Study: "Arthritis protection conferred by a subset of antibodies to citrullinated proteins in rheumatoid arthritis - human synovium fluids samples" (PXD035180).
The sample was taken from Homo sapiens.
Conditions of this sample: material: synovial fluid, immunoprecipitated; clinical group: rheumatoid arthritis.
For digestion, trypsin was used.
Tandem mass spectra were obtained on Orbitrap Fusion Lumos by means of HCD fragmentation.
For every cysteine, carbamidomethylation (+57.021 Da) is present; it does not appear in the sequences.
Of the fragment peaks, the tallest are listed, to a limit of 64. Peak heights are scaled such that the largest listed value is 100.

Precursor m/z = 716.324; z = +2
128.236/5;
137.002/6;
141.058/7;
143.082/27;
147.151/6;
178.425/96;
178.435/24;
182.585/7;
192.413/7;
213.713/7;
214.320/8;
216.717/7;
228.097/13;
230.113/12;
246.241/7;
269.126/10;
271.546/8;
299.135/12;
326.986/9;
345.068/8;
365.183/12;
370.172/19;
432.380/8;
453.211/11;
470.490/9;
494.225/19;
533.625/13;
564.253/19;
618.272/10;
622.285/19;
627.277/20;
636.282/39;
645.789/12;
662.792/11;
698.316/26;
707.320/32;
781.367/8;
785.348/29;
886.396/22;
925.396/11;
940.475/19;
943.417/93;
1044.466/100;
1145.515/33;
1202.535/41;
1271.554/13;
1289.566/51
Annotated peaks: 365.183: y2; 494.225: y3; 622.285: y4; 785.348: y5; 886.396: y6; 943.417: y7; 1044.466: y8; 1145.515: y9; 1202.535: y10; 1289.566: y11; 143.082: b2; 230.113: b3; 564.253: y9-H2O++; 1271.554: y11-H2O; 636.282: y11-H2O++; 269.126: b4-H2O; 370.172: b5-H2O; 707.320: prec-H2O++
Peptide: AASGTTGTYQEW[+31.9898]K [90%]
Modified residues: dioxidation on W12; Molecular formula: C61H90N16O24; Calculated monoisotopic mass: 1430.6314 Da; Matched intensity: 60%; Backbone bonds with an ion: 10 of 12; Protein: Apolipoprotein B-100 (APOB, P04114); Location: 4133-4145; Organism: Homo sapiens; Order not shown by the fragments: W12-K13